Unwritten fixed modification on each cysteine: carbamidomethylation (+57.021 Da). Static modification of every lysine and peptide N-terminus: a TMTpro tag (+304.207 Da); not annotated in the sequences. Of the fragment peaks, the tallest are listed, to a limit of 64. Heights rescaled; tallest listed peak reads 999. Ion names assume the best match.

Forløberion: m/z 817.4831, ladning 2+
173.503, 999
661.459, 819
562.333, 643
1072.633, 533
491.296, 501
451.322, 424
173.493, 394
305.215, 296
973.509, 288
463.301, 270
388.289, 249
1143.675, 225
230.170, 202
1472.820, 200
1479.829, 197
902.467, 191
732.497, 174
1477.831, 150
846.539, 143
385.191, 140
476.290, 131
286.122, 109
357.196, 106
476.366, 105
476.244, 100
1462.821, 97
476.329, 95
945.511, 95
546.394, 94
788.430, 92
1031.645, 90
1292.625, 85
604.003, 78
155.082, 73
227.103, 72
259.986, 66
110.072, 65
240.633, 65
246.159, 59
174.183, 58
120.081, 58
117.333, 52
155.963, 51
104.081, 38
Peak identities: y1 +K = 451.322; y3 +PL = 661.459; y4 +A = 732.497; y5 +N = 846.539; y7 +PE = 1072.633; y8 +A = 1143.675; b1 +W = 491.296; b2 +A = 562.333; b4 +PE = 788.430; b5 +N = 902.467; b6 +A = 973.509; y2-H2O = 546.394; a1 = 463.301; a6 = 945.511; int. PE = 227.103; tag ion = 305.215
First choice: WAPENAPLK 0.99
Modifications: only the fixed ones
Chemical formula: C64[13C]14H122N14[15N]4O19
Calculated mass: 1632.9485 Da
Precursor error: +1.9 ppm
Matched intensity: 54%
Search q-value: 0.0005
Organism: Mus musculus
Measured neutral mass: 1632.952 Da

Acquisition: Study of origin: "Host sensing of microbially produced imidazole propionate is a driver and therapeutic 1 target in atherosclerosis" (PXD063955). The biological material was derived from Mus musculus. Digestion was done with trypsin. Precursors were fragmented using HCD; instrument: Orbitrap Fusion.